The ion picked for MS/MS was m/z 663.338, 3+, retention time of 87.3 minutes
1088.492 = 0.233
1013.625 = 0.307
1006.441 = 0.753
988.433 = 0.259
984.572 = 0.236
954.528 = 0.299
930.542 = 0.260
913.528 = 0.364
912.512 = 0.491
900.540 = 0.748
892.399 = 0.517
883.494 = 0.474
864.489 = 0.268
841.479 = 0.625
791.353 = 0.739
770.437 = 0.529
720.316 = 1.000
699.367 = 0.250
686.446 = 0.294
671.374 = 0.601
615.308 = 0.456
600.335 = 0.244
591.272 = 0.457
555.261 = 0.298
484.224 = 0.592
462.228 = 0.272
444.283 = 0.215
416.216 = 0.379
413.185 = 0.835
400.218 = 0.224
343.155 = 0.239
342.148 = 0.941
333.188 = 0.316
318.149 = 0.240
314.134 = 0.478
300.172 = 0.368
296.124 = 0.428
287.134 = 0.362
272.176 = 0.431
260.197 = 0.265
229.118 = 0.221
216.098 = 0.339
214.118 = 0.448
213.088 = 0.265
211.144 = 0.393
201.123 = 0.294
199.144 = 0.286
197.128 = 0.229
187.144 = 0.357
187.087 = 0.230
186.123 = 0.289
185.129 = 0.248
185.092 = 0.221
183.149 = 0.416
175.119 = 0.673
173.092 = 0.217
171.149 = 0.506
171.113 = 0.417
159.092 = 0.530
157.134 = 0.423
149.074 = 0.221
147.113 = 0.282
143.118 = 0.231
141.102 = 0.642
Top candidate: LWSQALLAVNTAEEEASR - 99%
Modifications: none
Chemical formula: C86H138N24O30
Calculated monoisotopic mass: 1987.0011 Da
Organism: Myxococcus xanthus
Residues whose order the peaks leave open: L1-W2, S3-A8, A16-S17
Peak assignments: 175.119 y1 | 333.188 y3 | 462.228 y4 | 591.272 y5 | 720.316 y6 | 791.353 y7 | 892.399 y8 | 1006.441 y9 | 300.172 b2 | 883.494 b8 | 287.134 y5-H2O++ | 988.433 y9-H2O | 1088.492 y10-NH3 | 272.176 a2 | 400.218 int. SQAL | 159.092 imm. W
Likely co-fragmented peptide: DPTIDVVVLDIK (2+), giving 147.113 y1 | 213.088 b2 | 260.197 y2 | 314.134 b3 | 686.446 y6 | 900.540 y8 | 1013.625 y9

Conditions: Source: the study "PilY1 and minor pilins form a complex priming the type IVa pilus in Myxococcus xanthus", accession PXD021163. Origin (species): Myxococcus xanthus DK 1622. Sample details: strain: DK1622 derivative. Digested with trypsin. Which instrument? Q Exactive.